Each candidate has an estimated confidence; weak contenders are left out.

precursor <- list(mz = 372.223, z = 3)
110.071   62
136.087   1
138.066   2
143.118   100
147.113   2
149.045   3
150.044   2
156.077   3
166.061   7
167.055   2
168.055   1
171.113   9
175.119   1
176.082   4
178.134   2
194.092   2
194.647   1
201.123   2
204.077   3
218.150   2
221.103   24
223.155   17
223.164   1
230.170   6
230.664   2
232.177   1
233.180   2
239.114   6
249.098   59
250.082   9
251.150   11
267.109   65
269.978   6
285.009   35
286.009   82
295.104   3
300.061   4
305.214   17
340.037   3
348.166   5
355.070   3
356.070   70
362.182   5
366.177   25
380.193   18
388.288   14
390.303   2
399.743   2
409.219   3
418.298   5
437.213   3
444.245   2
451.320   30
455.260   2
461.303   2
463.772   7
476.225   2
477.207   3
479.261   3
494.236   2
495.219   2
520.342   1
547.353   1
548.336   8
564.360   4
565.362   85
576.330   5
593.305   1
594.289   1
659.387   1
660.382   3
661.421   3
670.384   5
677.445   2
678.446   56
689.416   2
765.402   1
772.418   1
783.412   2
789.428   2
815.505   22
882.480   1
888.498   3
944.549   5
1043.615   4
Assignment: AVEHINK[TMTpro]
Confidence: 0.99
Competing matches: -
Modified residues: a TMTpro tag on K7 | Monoisotopic mass: 1113.6467 Da | Intensity explained: 48% | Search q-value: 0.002 | Precursor neutral mass: 1113.647 Da
Identified fragments: a2 143.118, y2 565.362, immonium H 110.071, y3 678.446, y1 451.320, int(VEH) 366.177, y4 815.505, int(EHI) 380.193, intact tag 305.214, b2 171.113, y2-NH3 548.336, y5-H2O++ 463.772, int(EHI-H2O) 362.182, y5 944.549, int(VEH-H2O) 348.166, y6 1043.615, int(VEHI) 479.261, b4 437.213, a4 409.219, y3-NH3 661.421, y4-NH3++ 399.743, int(EHIN) 494.236, y2-H2O 547.353

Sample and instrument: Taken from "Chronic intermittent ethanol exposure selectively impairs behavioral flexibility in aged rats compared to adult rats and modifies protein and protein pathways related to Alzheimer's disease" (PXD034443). The biological material was derived from Rattus norvegicus. Sample details: material: hippocampus; time: young adult (8 weeks old at start); extract: phosphopeptide enrichment; tmt mix: ethanol gavage and water gavage rats; fraction: 10. Proteins were cut into peptides with trypsin. MS used: Q Exactive HF.